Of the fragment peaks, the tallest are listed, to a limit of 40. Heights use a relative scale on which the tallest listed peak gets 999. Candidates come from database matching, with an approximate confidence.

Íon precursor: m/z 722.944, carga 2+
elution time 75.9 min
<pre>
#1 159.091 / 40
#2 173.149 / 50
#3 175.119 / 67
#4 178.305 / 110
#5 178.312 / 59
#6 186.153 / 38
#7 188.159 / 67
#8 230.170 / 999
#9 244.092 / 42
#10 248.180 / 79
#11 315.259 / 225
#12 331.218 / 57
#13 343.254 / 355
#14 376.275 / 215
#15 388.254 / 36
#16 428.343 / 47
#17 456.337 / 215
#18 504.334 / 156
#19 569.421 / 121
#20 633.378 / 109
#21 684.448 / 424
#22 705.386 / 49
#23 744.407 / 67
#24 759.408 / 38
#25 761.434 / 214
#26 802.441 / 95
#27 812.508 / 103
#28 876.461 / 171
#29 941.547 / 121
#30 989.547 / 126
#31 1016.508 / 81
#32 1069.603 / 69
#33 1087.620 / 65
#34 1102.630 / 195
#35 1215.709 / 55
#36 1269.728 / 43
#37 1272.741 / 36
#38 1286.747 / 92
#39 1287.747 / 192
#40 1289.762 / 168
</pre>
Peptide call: (+229.16)-LLLDQEQK(+229.16) (confidence 99%)
Modified residues: a TMT 6/10/11-plex tag on the N-terminus and a TMT 6/10/11-plex tag on K8
Monoisotopic mass: 1443.8703 Da
Share of listed intensity explained: 72%
Bond coverage: 7 of 7
Organism: Mus musculus
Order taken from the database: none
Identified fragments:
<pre>
#1 159.091 / 40 "?"
#2 173.149 / 50 "?"
#3 175.119 / 67 "?"
#4 178.305 / 110 "?"
#5 178.312 / 59 "?"
#6 186.153 / 38 "?"
#7 188.159 / 67 "?"
#8 230.170 / 999 "whole tag"
#9 244.092 / 42 "internal-DQ"
#10 248.180 / 79 "?"
#11 315.259 / 225 "a1"
#12 331.218 / 57 "?"
#13 343.254 / 355 "b1"
#14 376.275 / 215 "y1"
#15 388.254 / 36 "?"
#16 428.343 / 47 "a2"
#17 456.337 / 215 "b2"
#18 504.334 / 156 "y2"
#19 569.421 / 121 "b3"
#20 633.378 / 109 "y3"
#21 684.448 / 424 "b4"
#22 705.386 / 49 "?"
#23 744.407 / 67 "y4-NH3"
#24 759.408 / 38 "?"
#25 761.434 / 214 "y4"
#26 802.441 / 95 "?"
#27 812.508 / 103 "b5"
#28 876.461 / 171 "y5"
#29 941.547 / 121 "b6"
#30 989.547 / 126 "y6"
#31 1016.508 / 81 "?"
#32 1069.603 / 69 "b7"
#33 1087.620 / 65 "?"
#34 1102.630 / 195 "y7"
#35 1215.709 / 55 "?"
#36 1269.728 / 43 "?"
#37 1272.741 / 36 "?"
#38 1286.747 / 92 "?"
#39 1287.747 / 192 "?"
#40 1289.762 / 168 "?"
</pre>

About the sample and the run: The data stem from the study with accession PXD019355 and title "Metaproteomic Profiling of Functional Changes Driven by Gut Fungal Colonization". Sample from Mus musculus. Experimental condition: material: jejunal tissue. Protease used: trypsin. MS/MS on Orbitrap Fusion Lumos, fragmentation by HCD.